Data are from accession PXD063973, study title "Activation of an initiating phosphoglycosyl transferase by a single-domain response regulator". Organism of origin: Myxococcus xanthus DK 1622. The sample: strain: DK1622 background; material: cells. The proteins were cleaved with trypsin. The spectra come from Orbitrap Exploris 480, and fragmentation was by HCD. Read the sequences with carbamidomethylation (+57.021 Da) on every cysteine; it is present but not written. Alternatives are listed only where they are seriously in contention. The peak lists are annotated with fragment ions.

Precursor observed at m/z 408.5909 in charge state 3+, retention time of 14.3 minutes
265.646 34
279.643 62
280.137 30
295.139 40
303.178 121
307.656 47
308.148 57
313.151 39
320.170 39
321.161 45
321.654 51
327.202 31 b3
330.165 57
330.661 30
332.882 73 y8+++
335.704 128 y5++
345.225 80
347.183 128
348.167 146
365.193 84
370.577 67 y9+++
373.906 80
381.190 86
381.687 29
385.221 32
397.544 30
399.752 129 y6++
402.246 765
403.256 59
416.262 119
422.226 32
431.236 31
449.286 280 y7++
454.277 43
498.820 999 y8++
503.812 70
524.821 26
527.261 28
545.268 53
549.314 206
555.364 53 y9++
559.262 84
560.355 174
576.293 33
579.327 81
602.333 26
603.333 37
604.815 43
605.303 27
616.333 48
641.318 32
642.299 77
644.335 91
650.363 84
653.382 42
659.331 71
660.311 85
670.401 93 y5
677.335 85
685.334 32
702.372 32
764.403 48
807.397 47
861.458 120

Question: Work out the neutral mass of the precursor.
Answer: The calculation (m/z − 1.00728) × 3 returns 1222.751 Da.

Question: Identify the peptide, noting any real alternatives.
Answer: NIVVKPELRR
Match confidence: 99%
Other candidates: none
Looks chimeric with: QVHPNTFGVAR (3+, m/z 409.22): 345.225 [y3] | 365.193 [b3] | 402.246 [y4] | 549.314 [y5] | 576.293 [b5] | 650.363 [y6] | 677.335 [b6] | 764.403 [y7] | 861.458 [y8]